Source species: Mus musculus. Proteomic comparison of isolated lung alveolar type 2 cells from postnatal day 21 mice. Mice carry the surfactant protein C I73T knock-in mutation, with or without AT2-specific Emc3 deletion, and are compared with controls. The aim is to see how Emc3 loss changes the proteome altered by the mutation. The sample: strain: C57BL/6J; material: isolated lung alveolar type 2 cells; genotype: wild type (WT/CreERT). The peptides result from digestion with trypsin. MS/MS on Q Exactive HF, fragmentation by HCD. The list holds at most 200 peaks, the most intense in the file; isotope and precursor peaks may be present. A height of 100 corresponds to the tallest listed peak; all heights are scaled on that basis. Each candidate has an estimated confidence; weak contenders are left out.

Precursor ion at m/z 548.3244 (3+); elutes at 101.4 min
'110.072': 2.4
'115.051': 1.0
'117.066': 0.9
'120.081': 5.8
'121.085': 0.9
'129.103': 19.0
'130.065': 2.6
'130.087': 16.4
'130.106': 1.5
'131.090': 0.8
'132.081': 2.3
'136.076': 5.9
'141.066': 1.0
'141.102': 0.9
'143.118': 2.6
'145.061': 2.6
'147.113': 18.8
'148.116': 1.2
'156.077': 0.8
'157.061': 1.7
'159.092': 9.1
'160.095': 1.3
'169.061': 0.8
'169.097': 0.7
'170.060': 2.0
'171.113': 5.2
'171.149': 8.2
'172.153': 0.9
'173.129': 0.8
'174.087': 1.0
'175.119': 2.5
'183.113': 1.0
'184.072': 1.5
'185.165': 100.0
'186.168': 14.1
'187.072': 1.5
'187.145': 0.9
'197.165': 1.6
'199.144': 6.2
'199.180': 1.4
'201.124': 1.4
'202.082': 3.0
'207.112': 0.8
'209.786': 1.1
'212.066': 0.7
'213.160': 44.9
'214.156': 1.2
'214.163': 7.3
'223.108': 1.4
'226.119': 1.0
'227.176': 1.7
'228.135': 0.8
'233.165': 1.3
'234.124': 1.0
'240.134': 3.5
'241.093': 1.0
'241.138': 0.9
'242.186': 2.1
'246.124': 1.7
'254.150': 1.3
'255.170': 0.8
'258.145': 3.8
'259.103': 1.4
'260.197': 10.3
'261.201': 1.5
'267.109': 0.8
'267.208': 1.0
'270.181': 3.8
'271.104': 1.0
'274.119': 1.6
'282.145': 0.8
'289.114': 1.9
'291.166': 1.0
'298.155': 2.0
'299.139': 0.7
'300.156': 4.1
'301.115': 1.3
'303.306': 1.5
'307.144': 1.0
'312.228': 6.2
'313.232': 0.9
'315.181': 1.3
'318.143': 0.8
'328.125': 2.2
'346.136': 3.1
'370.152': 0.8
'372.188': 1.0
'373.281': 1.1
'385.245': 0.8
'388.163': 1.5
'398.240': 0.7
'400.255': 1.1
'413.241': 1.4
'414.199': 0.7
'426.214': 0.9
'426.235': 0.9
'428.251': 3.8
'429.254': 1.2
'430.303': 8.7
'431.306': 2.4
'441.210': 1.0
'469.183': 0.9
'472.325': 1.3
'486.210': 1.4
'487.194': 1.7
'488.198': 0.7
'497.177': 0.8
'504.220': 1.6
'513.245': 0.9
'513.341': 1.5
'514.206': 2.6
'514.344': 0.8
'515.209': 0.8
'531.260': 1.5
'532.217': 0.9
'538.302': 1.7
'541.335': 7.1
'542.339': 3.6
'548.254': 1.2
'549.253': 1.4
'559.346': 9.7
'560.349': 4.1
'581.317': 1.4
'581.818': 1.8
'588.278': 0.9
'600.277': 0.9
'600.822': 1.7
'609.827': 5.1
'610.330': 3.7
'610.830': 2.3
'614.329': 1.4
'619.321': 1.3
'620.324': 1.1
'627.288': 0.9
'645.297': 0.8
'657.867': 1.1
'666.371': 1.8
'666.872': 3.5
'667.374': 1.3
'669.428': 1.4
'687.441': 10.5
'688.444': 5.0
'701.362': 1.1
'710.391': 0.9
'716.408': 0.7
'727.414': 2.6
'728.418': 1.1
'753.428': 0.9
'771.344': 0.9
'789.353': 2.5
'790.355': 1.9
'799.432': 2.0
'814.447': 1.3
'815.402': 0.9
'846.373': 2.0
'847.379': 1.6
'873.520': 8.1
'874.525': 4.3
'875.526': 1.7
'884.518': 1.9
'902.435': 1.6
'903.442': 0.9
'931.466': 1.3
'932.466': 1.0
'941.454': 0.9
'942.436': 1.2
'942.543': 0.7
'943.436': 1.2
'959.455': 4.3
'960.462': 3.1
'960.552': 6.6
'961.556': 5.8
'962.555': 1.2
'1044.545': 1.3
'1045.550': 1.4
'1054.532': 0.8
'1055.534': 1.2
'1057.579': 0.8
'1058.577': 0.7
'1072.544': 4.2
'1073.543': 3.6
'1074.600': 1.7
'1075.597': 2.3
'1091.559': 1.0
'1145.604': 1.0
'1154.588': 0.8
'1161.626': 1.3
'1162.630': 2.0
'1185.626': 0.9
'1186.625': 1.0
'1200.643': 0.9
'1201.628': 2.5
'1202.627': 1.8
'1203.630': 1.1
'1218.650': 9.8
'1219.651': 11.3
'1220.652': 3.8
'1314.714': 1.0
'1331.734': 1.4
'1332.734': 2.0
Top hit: IVVLGSNSWKEGLLK
Posterior probability: 99%
Other candidates: none
Modifications: none
Monoisotopic mass: 1641.9454 Da
Intensity explained: 75%
Bonds covered: 13 of 14
Source protein: SEC14-like 3 (S. cerevisiae) (Sec14l3, Q5SQ27)
Neutral mass: 1641.951 Da
Annotation:
* 185.165 = a2
* 213.160 = b2
* 129.103 = y1-H2O
* 147.113 = y1
* 130.087 = y1-NH3
* 186.168 = a2 13C
* 1219.651 = y11 13C
* 687.441 = y6
* 260.197 = y2
* 1218.650 = y11
* 559.346 = y5
* 159.092 = imm. W
* 430.303 = y4
* 171.149 = int. VV-CO
* 873.520 = y7
* 214.163 = b2 13C
* 541.335 = y5-H2O
* 960.552 = y8
* 312.228 = b3
* 199.144 = int. VV
* 961.556 = y8 13C
* 171.113 = int. LG
* 609.827 = y11²⁺
* 688.444 = y6 13C
* 874.525 = y7 13C
* 560.349 = y5 13C
* 300.156 = int. EGL
* 1220.652 = y11 13C2
* 258.145 = int. KE
* 428.251 = int. KEGL
* 270.181 = int. VLG
* 610.330 = y11²⁺ 13C
* 542.339 = y5-H2O 13C
* 240.134 = int. KE-H2O
* 346.136 = int. GSNS
* 202.082 = int. SN
* 145.061 = int. GS
* 143.118 = int. LG-CO
* 1201.628 = y11-NH3
* 431.306 = y4 13C
* 610.830 = y11²⁺ 13C2
* 1075.597 = y9 13C
* 242.186 = y2-H2O
* 1332.734 = y12 13C
* 289.114 = int. SNS
* 666.371 = y12²⁺
* 1202.627 = y11-NH3 13C
* 581.818 = y10²⁺ 13C
* 246.124 = int. SW-CO
* 227.176 = int. LL
* 1074.600 = y9
* 875.526 = y7 13C2
* 600.822 = y11-H2O²⁺
* 274.119 = int. SW
* 187.072 = int. EG
* 388.163 = int. NSW
* 130.106 = y1-H2O 13C
* 184.072 = int. SN-H2O
* 531.260 = int. SWKE
* 261.201 = y2 13C
* 259.103 = int. GSN
* 669.428 = y6-H2O
* 1331.734 = y12
* 581.317 = y10²⁺
* 413.241 = int. EGLL
* 199.180 = int. LL-CO
* 1161.626 = y10
* 315.181 = int. WK
* 160.095 = imm. W 13C
* 148.116 = y1 13C
* 962.555 = y8 13C2
* 429.254 = int. KEGL 13C
* 1203.630 = y11-NH3 13C2
* 373.281 = y3
* 1314.714 = y12-NH3
* 271.104 = int. SNS-H2O
* 241.093 = int. GSN-H2O
* 174.087 = int. SN-CO
* 372.188 = int. LGSN
* 187.145 = y3²⁺
* 241.138 = int. KE-H2O 13C
* 172.153 = int. VV-CO 13C
* 117.066 = int. GS-CO
* 1200.643 = y11-H2O
* 313.232 = b3 13C
* 169.061 = int. EG-H2O
* 282.145 = int. EGL-H2O
* 370.152 = int. NSW-H2O
* 131.090 = y1-NH3 13C
* 942.543 = y8-H2O